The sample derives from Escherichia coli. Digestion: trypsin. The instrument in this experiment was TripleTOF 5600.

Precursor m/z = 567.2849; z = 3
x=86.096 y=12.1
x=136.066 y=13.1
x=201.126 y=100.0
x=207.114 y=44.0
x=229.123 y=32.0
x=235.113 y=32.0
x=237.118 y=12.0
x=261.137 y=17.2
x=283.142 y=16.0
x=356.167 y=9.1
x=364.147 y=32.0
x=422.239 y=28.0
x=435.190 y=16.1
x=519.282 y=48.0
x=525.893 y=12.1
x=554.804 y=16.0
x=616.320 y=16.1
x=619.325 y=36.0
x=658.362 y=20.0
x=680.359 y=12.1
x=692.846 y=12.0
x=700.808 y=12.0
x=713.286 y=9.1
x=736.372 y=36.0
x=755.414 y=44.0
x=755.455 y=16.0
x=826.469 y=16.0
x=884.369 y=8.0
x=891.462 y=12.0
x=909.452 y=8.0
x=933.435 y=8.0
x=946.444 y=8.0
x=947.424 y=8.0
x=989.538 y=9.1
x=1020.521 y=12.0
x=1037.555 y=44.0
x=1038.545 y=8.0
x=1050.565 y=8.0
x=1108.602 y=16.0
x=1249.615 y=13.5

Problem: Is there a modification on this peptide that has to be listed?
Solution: No modifications to list.

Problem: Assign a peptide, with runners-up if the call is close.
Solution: DISFEAPNAPHVFQK
Match confidence: 99%

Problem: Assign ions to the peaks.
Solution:
| m/z | ion |
|---|---|
| 422.239 | y3 +FQK |
| 658.362 | y5 +HV |
| 755.414 | y6 +P |
| 826.469 | y7 +A |
| 1037.555 | y9 +PN |
| 519.282 | y9^2+ |
| 1108.602 | y10 +A |
| 554.804 | y10^2+ |
| 619.325 | y11^2+ +E |
| 692.846 | y12^2+ +F |
| 736.372 | y13^2+ +S |
| 229.123 | b2 +DI |
| 1020.521 | y9-NH3 |
| 201.126 | a2 |
| 283.142 | internal-APN |
| 435.190 | internal-SFEA |
| 616.320 | internal-PNAPHV |
| 86.096 | immonium L/I |

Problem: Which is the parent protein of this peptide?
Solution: Protein-export protein SecB (secB, P0AG88), residues 20 to 34.

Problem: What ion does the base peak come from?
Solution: At m/z 201.126: a2, corresponding to the first 2 residues (DI), charge 1+, minus CO.

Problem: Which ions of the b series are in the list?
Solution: b2.